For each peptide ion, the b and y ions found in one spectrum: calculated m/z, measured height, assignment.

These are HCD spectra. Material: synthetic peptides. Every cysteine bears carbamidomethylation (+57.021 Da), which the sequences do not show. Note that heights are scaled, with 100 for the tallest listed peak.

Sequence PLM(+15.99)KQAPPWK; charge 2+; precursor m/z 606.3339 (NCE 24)
mz:147.113 ab:27 [y1]
mz:211.144 ab:19 [b2]
mz:333.192 ab:6 [y2]
mz:358.180 ab:25 [b3]
mz:430.245 ab:19 [y3]
mz:486.274 ab:16 [b4]
mz:501.266 ab:52 [y8 2+]
mz:527.298 ab:100 [y4]
mz:533.281 ab:31 [b9 2+]
mz:557.807 ab:28 [y9 2+]
mz:614.333 ab:7 [b5]
mz:685.370 ab:71 [b6]
mz:726.393 ab:16 [y6]
mz:782.423 ab:7 [b7]
mz:854.488 ab:26 [y7]
mz:1001.524 ab:25 [y8]
mz:1065.555 ab:20 [b9]

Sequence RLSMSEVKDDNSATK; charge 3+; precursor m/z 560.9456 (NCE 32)
mz:147.113 ab:35 [y1]
mz:248.160 ab:22 [y2]
mz:270.192 ab:2 [b2]
mz:319.198 ab:5 [y3]
mz:357.224 ab:4 [b3]
mz:406.230 ab:4 [y4]
mz:439.714 ab:29 [y8 2+]
mz:466.255 ab:2 [b8 2+]
mz:488.265 ab:14 [b4]
mz:489.249 ab:26 [y9 2+]
mz:520.273 ab:13 [y5]
mz:523.769 ab:9 [b9 2+]
mz:575.297 ab:18 [b5]
mz:581.282 ab:12 [b10 2+]
mz:635.299 ab:15 [y6]
mz:638.304 ab:9 [b11 2+]
mz:681.820 ab:5 [b12 2+]
mz:704.340 ab:100 [b6]
mz:717.338 ab:5 [b13 2+]
mz:750.326 ab:68 [y7]
mz:762.864 ab:1 [y14 2+]
mz:803.408 ab:46 [b7]
mz:878.421 ab:30 [y8]
mz:931.503 ab:5 [b8]
mz:977.490 ab:5 [y9]
mz:1046.530 ab:2 [b9]

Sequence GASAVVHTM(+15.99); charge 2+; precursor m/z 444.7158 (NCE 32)
mz:129.066 ab:46 [b2]
mz:166.053 ab:100 [y1]
mz:216.098 ab:14 [b3]
mz:267.101 ab:26 [y2]
mz:287.135 ab:9 [b4]
mz:404.160 ab:61 [y3]
mz:503.228 ab:41 [y4]
mz:602.297 ab:48 [y5]
mz:673.334 ab:18 [y6]
mz:760.366 ab:18 [y7]

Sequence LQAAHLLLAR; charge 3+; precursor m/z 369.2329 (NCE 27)
mz:175.119 ab:19 [y1]
mz:180.124 ab:1 [y3 2+]
mz:236.666 ab:1 [y4 2+]
mz:242.150 ab:14 [b2]
mz:246.156 ab:14 [y2]
mz:261.145 ab:3 [b5 2+]
mz:293.208 ab:1 [y5 2+]
mz:313.187 ab:2 [b3]
mz:317.687 ab:1 [b6 2+]
mz:359.240 ab:42 [y3]
mz:361.737 ab:100 [y6 2+]
mz:384.224 ab:1 [b4]
mz:397.256 ab:23 [y7 2+]
mz:432.774 ab:52 [y8 2+]
mz:472.324 ab:89 [y4]
mz:496.804 ab:11 [y9 2+]
mz:521.283 ab:8 [b5]
mz:585.408 ab:79 [y5]
mz:634.367 ab:2 [b6]
mz:722.467 ab:17 [y6]
mz:747.451 ab:1 [b7]
mz:793.504 ab:12 [y7]
mz:864.541 ab:2 [y8]

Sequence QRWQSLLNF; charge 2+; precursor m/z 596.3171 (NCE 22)
mz:166.086 ab:24 [y1]
mz:280.129 ab:68 [y2]
mz:285.167 ab:5 [b2]
mz:393.213 ab:11 [y3]
mz:400.214 ab:10 [b6 2+]
mz:456.756 ab:16 [b7 2+]
mz:513.778 ab:46 [b8 2+]
mz:599.305 ab:11 [b4]
mz:686.337 ab:8 [b5]
mz:799.421 ab:38 [b6]
mz:912.505 ab:100 [b7]
mz:1026.548 ab:18 [b8]